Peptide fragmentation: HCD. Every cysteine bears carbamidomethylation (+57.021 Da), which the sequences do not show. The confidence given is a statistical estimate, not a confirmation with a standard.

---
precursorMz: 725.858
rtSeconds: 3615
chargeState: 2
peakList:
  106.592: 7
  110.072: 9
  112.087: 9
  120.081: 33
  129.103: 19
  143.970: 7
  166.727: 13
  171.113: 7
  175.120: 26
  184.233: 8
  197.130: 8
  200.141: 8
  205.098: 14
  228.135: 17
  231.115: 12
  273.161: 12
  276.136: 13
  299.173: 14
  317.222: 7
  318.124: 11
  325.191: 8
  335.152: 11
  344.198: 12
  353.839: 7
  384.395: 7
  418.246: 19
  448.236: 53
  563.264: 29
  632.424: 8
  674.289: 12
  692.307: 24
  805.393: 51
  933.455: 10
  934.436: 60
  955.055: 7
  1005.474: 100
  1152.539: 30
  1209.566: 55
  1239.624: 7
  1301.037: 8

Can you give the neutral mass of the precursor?
Computed: 1449.701 Da. Method: (m/z − 1.00728) × 2.

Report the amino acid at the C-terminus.
It is arginine (R).

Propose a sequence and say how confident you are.
AGLGFAELQ(+0.98)DLCR, 99%

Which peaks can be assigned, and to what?
  1005.474 y8
  934.436 y7
  1209.566 y10
  448.236 y3
  805.393 y6
  120.081 Imm-F
  1152.539 y9
  563.264 y4
  175.120 y1
  692.307 y5
  228.135 int(GLG)
  299.173 b4
  205.098 int(GF)
  276.136 int(GFA)
  318.124 y2-NH3
  335.152 y2
  112.087 Imm-R-NH3
  171.113 int(GL)

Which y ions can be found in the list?
y1, y2, y3, y4, y5, y6, y7, y8, y9 and y10.

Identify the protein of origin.
Troponin I, cardiac muscle (TNNI3, P19429), residues 86 to 98.